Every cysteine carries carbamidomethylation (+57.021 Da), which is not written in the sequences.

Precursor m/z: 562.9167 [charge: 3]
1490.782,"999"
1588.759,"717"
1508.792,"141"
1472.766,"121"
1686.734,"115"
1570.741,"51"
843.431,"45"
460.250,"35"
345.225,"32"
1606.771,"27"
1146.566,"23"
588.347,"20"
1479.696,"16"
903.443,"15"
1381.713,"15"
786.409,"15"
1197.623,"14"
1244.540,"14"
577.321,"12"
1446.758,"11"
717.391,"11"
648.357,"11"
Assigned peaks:
y3 345.23
y4 460.25
b5-H3PO4 577.32
y5 588.35
b6-H3PO4 648.36
y6 717.39
y7-H3PO4 786.41
y8-H3PO4 843.43
b11-H3PO4 1244.54
prec 1686.73
Peptide matches:
1. HRLS(ph)TAGS(ph)EKDLGR, toss-up, 60%
2. HRLST(ph)AGS(ph)EKDLGR, long shot, 30%
The peaks do not settle the modification site.
Protein: Uncharacterized protein (A0A913XP83)
Residues: 1306-1319
Organism: Exaiptasia diaphana

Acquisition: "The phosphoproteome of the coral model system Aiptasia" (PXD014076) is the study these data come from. Organism(s): Exaiptasia diaphana. Experimental condition: material: whole anemones; extract: TiO2 phosphopeptide enrichment after high pH fractionation. The peptides come from proteins digested with trypsin. Processing: isotope clusters collapsed and converted to charge 1; other peaks left as measured.